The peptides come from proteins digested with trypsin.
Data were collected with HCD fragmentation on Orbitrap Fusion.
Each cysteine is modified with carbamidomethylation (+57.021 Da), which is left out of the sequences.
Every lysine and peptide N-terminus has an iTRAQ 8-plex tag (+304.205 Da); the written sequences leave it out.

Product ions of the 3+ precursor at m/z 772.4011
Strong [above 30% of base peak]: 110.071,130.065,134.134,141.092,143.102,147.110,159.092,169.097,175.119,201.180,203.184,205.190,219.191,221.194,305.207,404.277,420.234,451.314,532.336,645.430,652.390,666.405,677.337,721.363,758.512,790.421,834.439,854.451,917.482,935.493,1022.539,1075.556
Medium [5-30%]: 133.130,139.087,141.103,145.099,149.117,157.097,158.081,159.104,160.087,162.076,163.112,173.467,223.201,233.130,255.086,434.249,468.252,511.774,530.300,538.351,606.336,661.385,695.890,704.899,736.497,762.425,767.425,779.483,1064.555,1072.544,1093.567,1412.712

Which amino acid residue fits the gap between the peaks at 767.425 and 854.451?
The spacing of 87.026 matches serine (S), whose residue mass is 87.032.

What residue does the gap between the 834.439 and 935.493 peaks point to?
The match is threonine (T): gap 101.054, residue mass 101.048.

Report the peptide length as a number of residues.
Residue count: 17.

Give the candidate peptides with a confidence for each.
1. DSVN[Deamidated]LTWTAPASDGGSK | 99%

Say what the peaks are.
451.314 (y1), 538.351 (y2), 652.390 (y4), 767.425 (y5), 854.451 (y6), 1022.539 (y8), 511.774 (y8^2), 1093.567 (y9), 420.234 (b1), 606.336 (b3), 721.363 (b4), 834.439 (b5), 935.493 (b6), 1075.556 (y9-18), 917.482 (b6-18), 159.092 (W immonium)

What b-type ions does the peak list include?
b1, b3, b4, b5 and b6.